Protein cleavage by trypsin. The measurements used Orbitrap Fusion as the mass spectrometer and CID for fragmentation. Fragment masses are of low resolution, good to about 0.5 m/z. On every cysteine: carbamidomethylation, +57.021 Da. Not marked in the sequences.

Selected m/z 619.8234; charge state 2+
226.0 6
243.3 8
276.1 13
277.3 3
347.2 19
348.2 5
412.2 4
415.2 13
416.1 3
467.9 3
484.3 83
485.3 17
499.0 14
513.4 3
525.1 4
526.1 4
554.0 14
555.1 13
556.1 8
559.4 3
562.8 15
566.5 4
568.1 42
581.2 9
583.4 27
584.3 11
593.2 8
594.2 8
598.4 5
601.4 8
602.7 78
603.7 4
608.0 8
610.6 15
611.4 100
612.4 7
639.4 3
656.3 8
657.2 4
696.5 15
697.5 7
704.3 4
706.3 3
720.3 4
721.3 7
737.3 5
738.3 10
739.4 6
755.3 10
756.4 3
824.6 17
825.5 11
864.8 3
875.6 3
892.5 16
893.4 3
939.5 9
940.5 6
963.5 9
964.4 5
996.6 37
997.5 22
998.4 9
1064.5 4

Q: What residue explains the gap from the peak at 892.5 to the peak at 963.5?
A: The gap comes to 71.0. The residue that fits is alanine (A), residue mass 71.0.

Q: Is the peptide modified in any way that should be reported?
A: No, none.

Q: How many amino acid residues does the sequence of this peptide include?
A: Residues: 11.

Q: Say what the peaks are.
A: 276.1 y2 +TR; 347.2 y3 +A; 484.3 y4 +H; 583.4 y5 +V; 696.5 y6 +L; 824.6 y7 +Q; 939.5 y8 +D; 996.6 y9 +G; 499.0 y9++; 562.8 y10++ +Q; 243.3 b2 +NQ; 415.2 b4 +GD; 656.3 b6 +QL; 755.3 b7 +V; 892.5 b8 +H; 963.5 b9 +A; 1064.5 b10 +T; 554.0 y10-H2O++; 639.4 b6-NH3; 737.3 b7-H2O; 738.3 b7-NH3; 416.1 b4 13C; 485.3 y4 13C; 584.3 y5 13C; 657.2 b6 13C; 697.5 y6 13C; 739.4 b7-NH3 13C; 756.4 b7 13C; 825.5 y7 13C; 893.4 b8 13C; 940.5 y8 13C; 964.4 b9 13C; 997.5 y9 13C

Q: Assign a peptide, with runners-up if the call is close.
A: NQGDQLVHATR, 0.99

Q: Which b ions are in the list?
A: b2, b4, b6, b7, b8, b9 and b10.

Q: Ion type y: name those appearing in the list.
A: y2, y3, y4, y5, y6, y7, y8, y9 and y10.

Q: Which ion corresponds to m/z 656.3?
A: The ion b6 accounts for m/z 656.3: the first 6 residues (NQGDQL), charge 1+.

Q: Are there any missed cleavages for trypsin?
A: No site was missed.